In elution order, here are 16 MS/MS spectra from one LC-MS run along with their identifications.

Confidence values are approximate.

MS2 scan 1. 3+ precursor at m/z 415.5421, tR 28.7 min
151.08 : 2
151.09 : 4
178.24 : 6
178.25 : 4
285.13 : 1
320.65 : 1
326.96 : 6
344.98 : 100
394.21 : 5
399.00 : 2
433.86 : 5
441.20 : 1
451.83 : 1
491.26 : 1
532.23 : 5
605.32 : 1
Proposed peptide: RM(ox)HQAIMRW
Confidence: high
Formula: C53H85N19O12S2; Measured neutral mass: 1243.604 Da
Labelled peaks:
285.13 → b4^2
320.65 → b5^2
394.21 → parent-CH4SO^3
441.20 → b3
605.32 → y4

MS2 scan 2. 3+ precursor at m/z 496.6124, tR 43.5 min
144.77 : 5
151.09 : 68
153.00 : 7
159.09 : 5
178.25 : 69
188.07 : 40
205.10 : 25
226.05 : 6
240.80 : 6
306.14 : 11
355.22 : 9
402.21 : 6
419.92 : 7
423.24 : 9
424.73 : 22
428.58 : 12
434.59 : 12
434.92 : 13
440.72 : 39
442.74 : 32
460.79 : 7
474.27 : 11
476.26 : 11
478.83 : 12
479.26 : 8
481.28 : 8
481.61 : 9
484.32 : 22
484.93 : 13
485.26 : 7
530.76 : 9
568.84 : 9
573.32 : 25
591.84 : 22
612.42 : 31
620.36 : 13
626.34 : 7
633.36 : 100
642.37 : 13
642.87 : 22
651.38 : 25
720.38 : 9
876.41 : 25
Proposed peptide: RLLTKNNRWTW
Confidence: high
Formula: C68H106N22O16; Measured neutral mass: 1486.815 Da
Labelled peaks:
159.09 → imm W
205.10 → y1
306.14 → y2
355.22 → b6-NH3^2
484.32 → b4
591.84 → b9^2
612.42 → b5
633.36 → b10-H2O^2
642.37 → b10^2
876.41 → y6

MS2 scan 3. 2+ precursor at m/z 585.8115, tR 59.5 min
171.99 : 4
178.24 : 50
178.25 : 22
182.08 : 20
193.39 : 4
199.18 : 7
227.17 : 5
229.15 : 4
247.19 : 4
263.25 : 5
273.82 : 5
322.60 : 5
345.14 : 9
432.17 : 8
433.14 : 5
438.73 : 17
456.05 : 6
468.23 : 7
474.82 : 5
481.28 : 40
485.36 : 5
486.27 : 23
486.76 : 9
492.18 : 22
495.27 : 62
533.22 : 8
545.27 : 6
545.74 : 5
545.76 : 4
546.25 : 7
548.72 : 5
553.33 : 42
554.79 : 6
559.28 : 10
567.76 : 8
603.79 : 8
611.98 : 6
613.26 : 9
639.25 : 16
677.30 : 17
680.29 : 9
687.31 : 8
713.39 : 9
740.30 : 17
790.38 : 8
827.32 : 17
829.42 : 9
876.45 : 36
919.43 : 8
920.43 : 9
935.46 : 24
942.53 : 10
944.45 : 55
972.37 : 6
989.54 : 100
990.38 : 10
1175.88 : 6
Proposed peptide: LLDTNRYLY
Confidence: very high
Formula: C54H83N13O16; Measured neutral mass: 1169.608 Da
Labelled peaks:
182.08 → y1
199.18 → a2
227.17 → b2
438.73 → b7^2
486.27 → b8-H2O^2
486.76 → b8-NH3^2
495.27 → b8^2
713.39 → b6
829.42 → y6
876.45 → b7
944.45 → y7
989.54 → b8
Probable co-eluting peptide: SSEQTFM(ox)YY, charge 2, m/z 586.23; its peaks: y2 345.14, b4 432.17, y3 492.18, b5 533.22, y4 639.25, b6 680.29, y5 740.30, b7 827.32, b8 990.38

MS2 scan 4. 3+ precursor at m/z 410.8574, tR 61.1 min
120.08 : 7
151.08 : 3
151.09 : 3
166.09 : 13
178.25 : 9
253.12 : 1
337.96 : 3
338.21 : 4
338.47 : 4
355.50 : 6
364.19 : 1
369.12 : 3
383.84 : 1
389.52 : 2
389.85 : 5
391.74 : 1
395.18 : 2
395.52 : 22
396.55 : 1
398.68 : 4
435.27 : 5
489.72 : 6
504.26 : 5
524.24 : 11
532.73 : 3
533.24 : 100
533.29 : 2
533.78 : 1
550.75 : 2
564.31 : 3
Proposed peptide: KSEFWHYSF
Confidence: high
Formula: C61H75N13O15; Measured neutral mass: 1229.550 Da
Labelled peaks:
120.08 → imm F
166.09 → y1
253.12 → y2
489.72 → b7^2
524.24 → b8-H2O^2
533.24 → b8^2

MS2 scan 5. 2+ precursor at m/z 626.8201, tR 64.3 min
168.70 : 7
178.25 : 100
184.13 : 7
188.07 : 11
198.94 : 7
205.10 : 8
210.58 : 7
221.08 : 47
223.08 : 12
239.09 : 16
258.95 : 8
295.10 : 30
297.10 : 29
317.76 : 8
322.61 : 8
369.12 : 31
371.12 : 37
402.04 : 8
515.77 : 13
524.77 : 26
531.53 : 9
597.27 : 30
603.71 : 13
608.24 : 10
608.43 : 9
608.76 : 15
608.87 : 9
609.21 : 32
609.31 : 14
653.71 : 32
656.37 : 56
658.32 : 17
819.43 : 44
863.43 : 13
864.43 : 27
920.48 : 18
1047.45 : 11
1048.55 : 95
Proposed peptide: TARLDVYTQW
Confidence: high
Formula: C57H85N15O17; Measured neutral mass: 1251.626 Da
Labelled peaks:
205.10 → y1
515.77 → b9-H2O^2
524.77 → b9^2
597.27 → y4
656.37 → b6
819.43 → b7
920.48 → b8
1048.55 → b9

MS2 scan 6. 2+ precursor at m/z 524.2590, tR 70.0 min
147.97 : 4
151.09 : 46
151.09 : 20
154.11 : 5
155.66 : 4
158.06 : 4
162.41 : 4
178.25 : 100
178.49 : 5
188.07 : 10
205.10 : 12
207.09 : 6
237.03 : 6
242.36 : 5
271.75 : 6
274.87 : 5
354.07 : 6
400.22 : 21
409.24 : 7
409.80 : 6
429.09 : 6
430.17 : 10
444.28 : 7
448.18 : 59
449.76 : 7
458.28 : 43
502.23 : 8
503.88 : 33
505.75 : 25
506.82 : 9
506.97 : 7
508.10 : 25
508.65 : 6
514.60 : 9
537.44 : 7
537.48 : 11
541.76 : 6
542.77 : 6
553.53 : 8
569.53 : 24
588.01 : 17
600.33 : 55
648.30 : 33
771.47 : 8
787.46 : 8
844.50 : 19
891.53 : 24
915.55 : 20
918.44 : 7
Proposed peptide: SALQSINEW
Confidence: high
Formula: C46H70N12O16; Measured neutral mass: 1046.503 Da
Labelled peaks:
205.10 → y1
400.22 → b4
430.17 → y3-H2O
448.18 → y3
600.33 → b6
648.30 → y5

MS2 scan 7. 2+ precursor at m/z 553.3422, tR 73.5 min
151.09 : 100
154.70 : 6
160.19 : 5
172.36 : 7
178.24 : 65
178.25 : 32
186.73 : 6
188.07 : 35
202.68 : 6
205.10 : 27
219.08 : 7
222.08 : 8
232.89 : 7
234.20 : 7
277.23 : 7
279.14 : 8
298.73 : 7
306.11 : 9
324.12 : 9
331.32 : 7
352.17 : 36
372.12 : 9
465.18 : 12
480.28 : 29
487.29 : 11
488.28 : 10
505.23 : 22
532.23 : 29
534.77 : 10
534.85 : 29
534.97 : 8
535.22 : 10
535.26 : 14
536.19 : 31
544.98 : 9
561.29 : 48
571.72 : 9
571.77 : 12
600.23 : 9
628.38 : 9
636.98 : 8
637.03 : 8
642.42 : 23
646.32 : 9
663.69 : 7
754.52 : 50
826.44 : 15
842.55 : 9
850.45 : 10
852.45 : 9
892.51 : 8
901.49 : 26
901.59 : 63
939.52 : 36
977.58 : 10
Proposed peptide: KSKLIALFW
Confidence: high
Formula: C56H88N12O11; Measured neutral mass: 1104.670 Da
Labelled peaks:
205.10 → y1
352.17 → y2
754.52 → b7
901.59 → b8
977.58 → y8

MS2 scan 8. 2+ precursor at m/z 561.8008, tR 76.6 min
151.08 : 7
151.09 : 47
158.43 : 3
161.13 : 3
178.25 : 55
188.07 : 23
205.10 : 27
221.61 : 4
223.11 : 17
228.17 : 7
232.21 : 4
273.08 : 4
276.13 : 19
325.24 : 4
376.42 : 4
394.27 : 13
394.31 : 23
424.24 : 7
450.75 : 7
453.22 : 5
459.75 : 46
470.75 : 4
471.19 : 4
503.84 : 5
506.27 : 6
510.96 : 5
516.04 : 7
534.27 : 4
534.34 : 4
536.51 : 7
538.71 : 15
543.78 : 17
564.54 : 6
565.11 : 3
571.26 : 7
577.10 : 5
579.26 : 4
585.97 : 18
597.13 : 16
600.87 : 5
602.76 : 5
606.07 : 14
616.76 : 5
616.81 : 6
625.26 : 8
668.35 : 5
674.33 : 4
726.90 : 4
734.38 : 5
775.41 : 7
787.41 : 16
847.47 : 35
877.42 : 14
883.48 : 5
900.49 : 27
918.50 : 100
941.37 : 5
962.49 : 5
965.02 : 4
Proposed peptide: HTAPVLDIAW
Confidence: high
Formula: C53H79N13O14; Measured neutral mass: 1121.587 Da
Labelled peaks:
205.10 → y1
276.13 → y2
424.24 → b8^2
450.75 → b9-H2O^2
459.75 → b9^2
506.27 → b5
734.38 → b7
847.47 → b8
900.49 → b9-H2O
918.50 → b9

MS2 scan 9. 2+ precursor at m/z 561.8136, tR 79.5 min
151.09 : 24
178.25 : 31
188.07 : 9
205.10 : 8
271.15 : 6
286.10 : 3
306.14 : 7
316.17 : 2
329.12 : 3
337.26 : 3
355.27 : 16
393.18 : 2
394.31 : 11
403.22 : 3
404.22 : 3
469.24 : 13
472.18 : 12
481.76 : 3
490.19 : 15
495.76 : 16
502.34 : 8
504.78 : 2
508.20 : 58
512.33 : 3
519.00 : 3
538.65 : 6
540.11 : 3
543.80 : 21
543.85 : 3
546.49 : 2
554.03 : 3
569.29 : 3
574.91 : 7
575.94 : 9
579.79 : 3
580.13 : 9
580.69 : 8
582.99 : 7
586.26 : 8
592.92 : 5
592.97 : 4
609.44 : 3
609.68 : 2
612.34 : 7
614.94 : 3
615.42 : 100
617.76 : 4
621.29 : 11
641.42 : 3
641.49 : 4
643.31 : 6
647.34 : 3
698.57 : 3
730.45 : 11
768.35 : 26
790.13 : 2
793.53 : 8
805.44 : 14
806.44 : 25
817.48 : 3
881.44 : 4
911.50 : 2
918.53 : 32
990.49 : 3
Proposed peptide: KIIFIDSTW
Confidence: very high
Formula: C55H83N11O14; Measured neutral mass: 1121.613 Da
Labelled peaks:
205.10 → y1
306.14 → y2
337.26 → b3-H2O
355.27 → b3
393.18 → y3
490.19 → y4-H2O
502.34 → b4
508.20 → y4
615.42 → b5
621.29 → y5
730.45 → b6
768.35 → y6
817.48 → b7
881.44 → y7
918.53 → b8

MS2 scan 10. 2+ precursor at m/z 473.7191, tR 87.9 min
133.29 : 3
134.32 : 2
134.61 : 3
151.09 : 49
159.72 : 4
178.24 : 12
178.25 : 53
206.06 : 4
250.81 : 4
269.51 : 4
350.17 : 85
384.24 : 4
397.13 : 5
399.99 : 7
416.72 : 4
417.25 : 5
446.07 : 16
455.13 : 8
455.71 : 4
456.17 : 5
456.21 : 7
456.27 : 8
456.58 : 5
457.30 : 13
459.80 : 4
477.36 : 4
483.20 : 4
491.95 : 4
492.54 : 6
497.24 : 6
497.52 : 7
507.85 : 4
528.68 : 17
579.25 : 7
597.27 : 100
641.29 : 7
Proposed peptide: SAFSGFPSF
Confidence: high
Formula: C46H59N9O13; Measured neutral mass: 945.424 Da
Labelled peaks:
350.17 → y3
497.24 → y4
579.25 → b6-H2O
597.27 → b6
641.29 → y6

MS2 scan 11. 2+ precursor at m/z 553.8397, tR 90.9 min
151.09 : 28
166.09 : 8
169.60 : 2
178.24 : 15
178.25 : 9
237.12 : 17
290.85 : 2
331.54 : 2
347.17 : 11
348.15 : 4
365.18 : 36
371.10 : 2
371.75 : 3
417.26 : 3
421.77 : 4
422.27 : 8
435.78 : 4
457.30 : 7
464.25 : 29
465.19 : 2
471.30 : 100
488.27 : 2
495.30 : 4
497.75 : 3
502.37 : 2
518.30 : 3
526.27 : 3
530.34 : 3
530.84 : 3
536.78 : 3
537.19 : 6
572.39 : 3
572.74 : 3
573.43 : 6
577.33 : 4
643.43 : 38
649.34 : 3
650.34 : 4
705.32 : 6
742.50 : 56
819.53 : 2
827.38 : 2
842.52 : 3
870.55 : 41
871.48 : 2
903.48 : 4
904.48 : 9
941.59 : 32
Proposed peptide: RLFLLVQAF
Confidence: very high
Formula: C55H87N13O11; Measured neutral mass: 1105.665 Da
Labelled peaks:
166.09 → y1
237.12 → y2
347.17 → y3-H2O
348.15 → y3-NH3
365.18 → y3
371.75 → b6^2
417.26 → b3
435.78 → b7^2
464.25 → y4
471.30 → b8^2
530.34 → b4
577.33 → y5
643.43 → b5
742.50 → b6
870.55 → b7
941.59 → b8

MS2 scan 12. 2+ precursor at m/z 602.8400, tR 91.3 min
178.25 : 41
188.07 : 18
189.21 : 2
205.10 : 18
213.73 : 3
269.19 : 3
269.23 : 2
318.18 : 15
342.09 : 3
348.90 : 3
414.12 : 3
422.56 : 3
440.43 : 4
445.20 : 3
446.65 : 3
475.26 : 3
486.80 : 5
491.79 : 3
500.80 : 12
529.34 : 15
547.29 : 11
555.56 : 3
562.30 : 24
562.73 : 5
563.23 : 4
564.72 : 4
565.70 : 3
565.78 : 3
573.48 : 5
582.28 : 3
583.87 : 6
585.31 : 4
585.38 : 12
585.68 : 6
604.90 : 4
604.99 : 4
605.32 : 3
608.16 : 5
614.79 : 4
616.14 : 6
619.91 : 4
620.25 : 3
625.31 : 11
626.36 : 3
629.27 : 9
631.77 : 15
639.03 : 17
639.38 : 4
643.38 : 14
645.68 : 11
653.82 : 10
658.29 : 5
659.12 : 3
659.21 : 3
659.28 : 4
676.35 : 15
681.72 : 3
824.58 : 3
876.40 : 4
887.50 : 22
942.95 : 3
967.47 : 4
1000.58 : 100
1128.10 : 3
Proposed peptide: KSLSLNPFLW
Confidence: high
Formula: C59H89N13O14; Measured neutral mass: 1203.665 Da
Labelled peaks:
205.10 → y1
318.18 → y2
491.79 → b9-H2O^2
500.80 → b9^2
529.34 → b5
562.30 → y4
626.36 → b6-NH3
643.38 → b6
676.35 → y5
887.50 → b8
1000.58 → b9

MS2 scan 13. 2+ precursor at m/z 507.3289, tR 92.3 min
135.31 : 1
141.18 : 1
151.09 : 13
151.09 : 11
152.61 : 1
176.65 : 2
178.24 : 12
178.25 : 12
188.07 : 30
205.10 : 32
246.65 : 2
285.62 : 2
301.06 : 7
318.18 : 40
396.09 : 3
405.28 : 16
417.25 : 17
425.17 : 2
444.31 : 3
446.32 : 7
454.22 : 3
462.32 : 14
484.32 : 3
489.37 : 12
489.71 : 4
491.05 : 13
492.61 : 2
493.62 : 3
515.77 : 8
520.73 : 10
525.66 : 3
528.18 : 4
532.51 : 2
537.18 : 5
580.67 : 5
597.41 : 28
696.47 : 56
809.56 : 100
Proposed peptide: RTLLLVLW
Confidence: very high
Formula: C50H84N12O10; Measured neutral mass: 1012.643 Da
Labelled peaks:
205.10 → y1
318.18 → y2
405.28 → b7^2
417.25 → y3
484.32 → b4
597.41 → b5
696.47 → b6
809.56 → b7

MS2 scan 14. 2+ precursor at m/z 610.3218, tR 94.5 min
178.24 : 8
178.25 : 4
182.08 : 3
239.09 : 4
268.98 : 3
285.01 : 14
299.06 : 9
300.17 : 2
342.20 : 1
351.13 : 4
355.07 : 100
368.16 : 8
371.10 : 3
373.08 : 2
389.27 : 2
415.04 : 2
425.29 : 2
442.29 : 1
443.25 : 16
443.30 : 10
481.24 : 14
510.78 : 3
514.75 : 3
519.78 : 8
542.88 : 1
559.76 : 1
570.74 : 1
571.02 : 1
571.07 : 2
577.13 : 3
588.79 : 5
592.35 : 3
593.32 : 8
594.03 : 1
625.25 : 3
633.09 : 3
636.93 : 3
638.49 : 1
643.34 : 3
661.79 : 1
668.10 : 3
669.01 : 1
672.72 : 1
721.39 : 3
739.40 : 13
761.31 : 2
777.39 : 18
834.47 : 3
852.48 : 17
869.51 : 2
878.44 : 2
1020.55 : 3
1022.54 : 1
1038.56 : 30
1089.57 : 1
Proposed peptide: LLDTPAQLWY
Confidence: very high
Formula: C59H86N12O16; Measured neutral mass: 1218.629 Da
Labelled peaks:
182.08 → y1
342.20 → b3
368.16 → y2
443.25 → b4
481.24 → y3
593.32 → b6-H2O
721.39 → b7-H2O
739.40 → b7
777.39 → y6
834.47 → b8-H2O
852.48 → b8
878.44 → y7
1020.55 → b9-H2O
1038.56 → b9

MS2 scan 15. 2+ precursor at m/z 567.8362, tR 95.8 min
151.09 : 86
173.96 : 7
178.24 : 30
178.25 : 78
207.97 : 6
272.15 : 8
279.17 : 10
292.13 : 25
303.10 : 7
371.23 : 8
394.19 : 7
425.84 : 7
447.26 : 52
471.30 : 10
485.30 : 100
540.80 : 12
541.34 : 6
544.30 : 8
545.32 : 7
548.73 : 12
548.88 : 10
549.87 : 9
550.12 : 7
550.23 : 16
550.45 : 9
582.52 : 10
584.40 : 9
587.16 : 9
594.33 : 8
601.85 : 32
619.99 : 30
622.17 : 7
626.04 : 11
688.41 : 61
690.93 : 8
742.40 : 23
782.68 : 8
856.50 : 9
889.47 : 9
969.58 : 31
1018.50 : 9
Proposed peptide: RLASLFPALF
Confidence: high
Formula: C56H87N13O12; Measured neutral mass: 1133.658 Da
Labelled peaks:
279.17 → y2
447.26 → y4
485.30 → b9^2
541.34 → b5
594.33 → y5
688.41 → b6
856.50 → b8
969.58 → b9

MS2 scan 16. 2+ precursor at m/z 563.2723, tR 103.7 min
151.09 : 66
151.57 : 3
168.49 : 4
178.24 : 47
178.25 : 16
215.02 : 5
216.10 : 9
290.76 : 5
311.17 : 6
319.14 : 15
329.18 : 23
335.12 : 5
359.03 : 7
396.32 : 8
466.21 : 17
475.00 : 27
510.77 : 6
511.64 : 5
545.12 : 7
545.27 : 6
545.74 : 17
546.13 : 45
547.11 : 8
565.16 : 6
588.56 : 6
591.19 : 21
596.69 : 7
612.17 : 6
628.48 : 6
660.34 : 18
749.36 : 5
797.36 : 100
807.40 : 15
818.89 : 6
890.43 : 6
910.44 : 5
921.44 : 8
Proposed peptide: NTIPSFFNW
Confidence: very high
Formula: C55H72N12O14; Measured neutral mass: 1124.530 Da
Labelled peaks:
216.10 → b2
311.17 → b3-H2O
319.14 → y2
329.18 → b3
466.21 → y3
660.34 → b6
797.36 → y6
807.40 → b7
910.44 → y7
921.44 → b8

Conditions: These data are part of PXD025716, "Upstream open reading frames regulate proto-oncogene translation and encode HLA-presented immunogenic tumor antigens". Sample species: Homo sapiens. Sample conditions: material: CD34-enriched hematopoietic progenitor cells from mobilized blood; clinical group: benign (no hematological malignancy); extract: HLA class I peptides (W6/32 immunoaffinity); method: nano-LC-MS/MS, Orbitrap Fusion Lumos, CID, positive. Undigested sample; no protease applied. Fragmentation was carried out by CID.